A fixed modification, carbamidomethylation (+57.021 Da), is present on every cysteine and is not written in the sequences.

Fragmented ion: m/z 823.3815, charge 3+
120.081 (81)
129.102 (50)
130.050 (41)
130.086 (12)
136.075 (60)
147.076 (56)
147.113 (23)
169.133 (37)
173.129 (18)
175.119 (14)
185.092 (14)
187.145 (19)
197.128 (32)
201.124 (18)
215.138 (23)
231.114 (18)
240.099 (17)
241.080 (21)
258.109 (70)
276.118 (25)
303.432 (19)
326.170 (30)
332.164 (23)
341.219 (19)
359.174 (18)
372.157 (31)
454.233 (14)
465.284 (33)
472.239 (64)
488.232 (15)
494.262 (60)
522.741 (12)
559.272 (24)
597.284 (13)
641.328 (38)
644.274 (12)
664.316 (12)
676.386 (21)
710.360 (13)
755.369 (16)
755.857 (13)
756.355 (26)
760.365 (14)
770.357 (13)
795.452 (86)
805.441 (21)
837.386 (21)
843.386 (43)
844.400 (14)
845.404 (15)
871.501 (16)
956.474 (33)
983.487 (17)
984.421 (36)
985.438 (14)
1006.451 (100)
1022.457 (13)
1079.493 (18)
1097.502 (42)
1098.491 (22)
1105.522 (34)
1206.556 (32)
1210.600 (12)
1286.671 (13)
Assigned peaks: 147.113 y1 | 494.262 y4 | 641.328 y5 | 756.355 y6 | 843.386 y7 | 1006.451 y8 | 1105.522 y9 | 1206.556 y10 | 129.102 y1-H2O | 130.086 y1-NH3 | 147.076 y2-NH3++ | 326.170 b3-CH4SO | 372.157 b3-H2O | 644.274 b6-H2O | 1097.502 b11-H2O | 215.138 a2 | 240.099 internal EGA-H2O | 258.109 internal EGA | 454.233 internal PVEGA | 120.081 imm(F) | 136.075 imm(Y)
Putative peptide: EIM[Oxidation]TNGPVEGAFTVYSDFPSYK - very likely
Theoretical neutral mass: 2467.1253 Da
Bond coverage: 8 of 21
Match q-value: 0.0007
Organism: Stylophora pistillata
Order not shown by the fragments: E1-F12, P19-Y21

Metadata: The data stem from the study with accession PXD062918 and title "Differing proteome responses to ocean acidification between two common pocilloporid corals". This one is from Stylophora pistillata. The study asks how two pocilloporid corals, Stylophora pistillata and Pocillopora damicornis, adjust their proteomes to ocean acidification. Colonies were kept for about two months in seawater at control (~480 ppm), moderate (~940 ppm) or high (~2800 ppm) pCO2, and whole-body tissue was analysed by label-free quantitative proteomics with three or more replicates per species and treatment. Recorded for this sample: material: whole body tissue; treatment: seawater pCO2 ~940 ppm; time: 62 days; medium: seawater at 28 C; method: Q Exactive HF, label-free. The proteins had been digested by trypsin. Which fragmentation method? HCD.